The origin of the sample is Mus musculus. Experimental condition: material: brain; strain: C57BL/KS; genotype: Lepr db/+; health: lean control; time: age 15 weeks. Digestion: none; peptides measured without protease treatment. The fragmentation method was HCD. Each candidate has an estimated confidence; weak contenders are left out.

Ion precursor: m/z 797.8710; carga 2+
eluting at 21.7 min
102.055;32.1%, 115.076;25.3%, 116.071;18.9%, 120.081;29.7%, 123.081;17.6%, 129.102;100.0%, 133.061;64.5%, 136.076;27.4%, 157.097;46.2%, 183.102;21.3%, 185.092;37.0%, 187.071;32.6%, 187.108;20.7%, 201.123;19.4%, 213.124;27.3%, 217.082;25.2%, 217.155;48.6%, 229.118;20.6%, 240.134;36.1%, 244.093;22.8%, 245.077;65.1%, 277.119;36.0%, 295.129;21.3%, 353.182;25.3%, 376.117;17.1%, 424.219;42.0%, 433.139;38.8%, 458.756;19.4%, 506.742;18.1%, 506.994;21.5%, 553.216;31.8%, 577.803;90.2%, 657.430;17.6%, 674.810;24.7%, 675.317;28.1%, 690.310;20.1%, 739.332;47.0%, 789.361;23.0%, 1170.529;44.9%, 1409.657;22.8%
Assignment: GEEKGENQNSKFEV
Probability correct: 0.60
Alternatives: other, probability 0.40
Precursor neutral mass: 1593.727 Da
Annotated peaks: 187.07 b(2) | 674.81 b(12)^2 | 739.33 b(13)^2 | 229.12 y(2)-18 | 789.36 precursor-17^2 | 102.06 immonium E | 120.08 immonium F | 675.32 b(12)^2+i
Looks chimeric with: SPPAAPGPKDSPGETDA, charge 2, m/z 797.37; its peaks: 185.09 b(2) | 353.18 b(4) | 424.22 b(5) | 1170.53 y(12) | 1409.66 y(15)